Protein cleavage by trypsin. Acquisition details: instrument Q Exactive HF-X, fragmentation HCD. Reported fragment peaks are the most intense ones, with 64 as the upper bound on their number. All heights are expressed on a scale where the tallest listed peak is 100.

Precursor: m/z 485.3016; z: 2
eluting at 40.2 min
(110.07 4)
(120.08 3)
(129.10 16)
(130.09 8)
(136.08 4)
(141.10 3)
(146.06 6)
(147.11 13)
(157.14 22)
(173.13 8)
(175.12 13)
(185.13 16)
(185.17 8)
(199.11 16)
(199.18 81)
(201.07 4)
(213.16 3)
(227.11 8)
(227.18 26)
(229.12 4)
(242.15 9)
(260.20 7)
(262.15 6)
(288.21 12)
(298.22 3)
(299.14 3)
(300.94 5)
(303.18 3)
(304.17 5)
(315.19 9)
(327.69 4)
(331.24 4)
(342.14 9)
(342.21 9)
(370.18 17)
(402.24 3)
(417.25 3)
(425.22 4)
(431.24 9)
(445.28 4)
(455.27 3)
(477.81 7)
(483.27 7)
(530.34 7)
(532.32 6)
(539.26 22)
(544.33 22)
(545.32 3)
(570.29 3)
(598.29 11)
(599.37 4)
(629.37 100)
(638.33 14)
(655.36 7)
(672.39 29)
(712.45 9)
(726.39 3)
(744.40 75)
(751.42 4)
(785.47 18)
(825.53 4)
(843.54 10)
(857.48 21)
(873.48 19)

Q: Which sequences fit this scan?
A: ALIQIQQR
Confidence: 0.99
Other contenders: n/a

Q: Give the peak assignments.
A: {"a(2)": 157.14, "y(1)": 175.12, "b(2)": 185.13, "b(3)": 298.22, "y(2)": 303.18, "y(3)": 431.24, "y(4)": 544.33, "y(5)-17": 655.36, "y(5)": 672.39, "y(6)": 785.47}

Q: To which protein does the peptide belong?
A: DnaD domain protein (KII88_01965, A0AB35FXR4, Leuconostoc gelidum), residues 379 to 386; it is shared, with other genes numbering 1.